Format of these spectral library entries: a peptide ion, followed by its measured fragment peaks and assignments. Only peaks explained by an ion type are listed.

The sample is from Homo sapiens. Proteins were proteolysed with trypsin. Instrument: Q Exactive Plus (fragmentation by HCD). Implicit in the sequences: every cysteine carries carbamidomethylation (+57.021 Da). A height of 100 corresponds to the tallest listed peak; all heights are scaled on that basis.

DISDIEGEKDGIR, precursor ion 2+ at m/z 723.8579
{102.056, 5} <imm(E)>
{175.119, 27} <y1>
{201.123, 100} <a2>
{203.066, 5} <internal SD>
{229.118, 52} <b2>
{288.203, 4} <y2>
{298.140, 4} <b3-H2O>
{316.151, 13} <b3>
{345.225, 38} <y3>
{387.708, 4} <y7^2>
{413.166, 9} <b4-H2O>
{431.178, 31} <b4>
{445.194, 4} <internal SDIE>
{452.231, 4} <y8^2>
{460.251, 7} <y4>
{508.773, 16} <y9^2>
{516.270, 6} <a5>
{544.263, 5} <b5>
{566.286, 9} <y10^2>
{588.348, 12} <y5>
{600.800, 4} <y11-H2O^2>
{609.802, 42} <y11^2>
{666.345, 8} <y12^2>
{714.857, 8} <precursor-H2O^2>
{715.346, 11} <precursor-NH3^2>
{717.391, 7} <y6>
{774.410, 43} <y7>
{885.440, 5} <y8-H2O>
{903.452, 48} <y8>
{1016.536, 16} <y9>
{1102.485, 4} <b10>
{1131.573, 10} <y10>
{1201.567, 4} <y11-NH3>
{1218.595, 31} <y11>
Estimated probability: 0.99

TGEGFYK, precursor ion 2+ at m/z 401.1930
{74.061, 100} <a1>
{84.045, 27} <imm(E-H2O)>
{84.081, 57} <imm(K-NH3)>
{102.055, 22} <imm(E)>
{120.081, 24} <imm(F)>
{129.102, 77} <y1-H2O>
{130.086, 32} <y1-NH3>
{131.082, 17} <a2>
{136.076, 26} <imm(Y)>
{141.066, 23} <b2-H2O>
{147.113, 57} <y1>
{159.077, 29} <b2>
{310.177, 14} <y2>
{514.263, 13} <y4>
{643.307, 8} <y5>
{700.329, 20} <y6>
Estimated probability: 0.99